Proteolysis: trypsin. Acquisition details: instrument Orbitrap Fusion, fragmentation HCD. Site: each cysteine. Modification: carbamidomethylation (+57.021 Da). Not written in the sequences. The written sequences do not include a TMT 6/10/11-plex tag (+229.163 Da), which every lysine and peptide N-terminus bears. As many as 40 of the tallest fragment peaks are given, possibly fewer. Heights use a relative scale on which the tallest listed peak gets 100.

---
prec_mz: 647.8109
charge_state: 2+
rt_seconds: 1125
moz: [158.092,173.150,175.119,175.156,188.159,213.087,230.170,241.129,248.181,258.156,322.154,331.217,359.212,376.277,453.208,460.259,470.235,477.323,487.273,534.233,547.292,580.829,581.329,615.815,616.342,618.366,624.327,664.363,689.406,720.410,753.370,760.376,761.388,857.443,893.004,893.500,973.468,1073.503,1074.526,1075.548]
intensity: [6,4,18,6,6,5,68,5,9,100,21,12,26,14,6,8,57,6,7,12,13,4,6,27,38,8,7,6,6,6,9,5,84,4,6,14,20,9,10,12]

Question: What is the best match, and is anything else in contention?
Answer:
- ETSVDPDM[Oxidation]R | 0.99

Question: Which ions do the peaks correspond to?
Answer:
- y(1)-NH3+, 158.092
- y(1)+, 175.119
- cleaved tag, 230.170
- y(2)-CH4SO+, 258.156
- y(2)+, 322.154
- a(1)+, 331.217
- b(1)+, 359.212
- b(2)+, 460.259
- y(4)-CH4SO+, 470.235
- y(4)+, 534.233
- b(3)+, 547.292
- precursor-CH4SO++, 615.815
- b(5)+, 761.388
- b(7)+, 973.468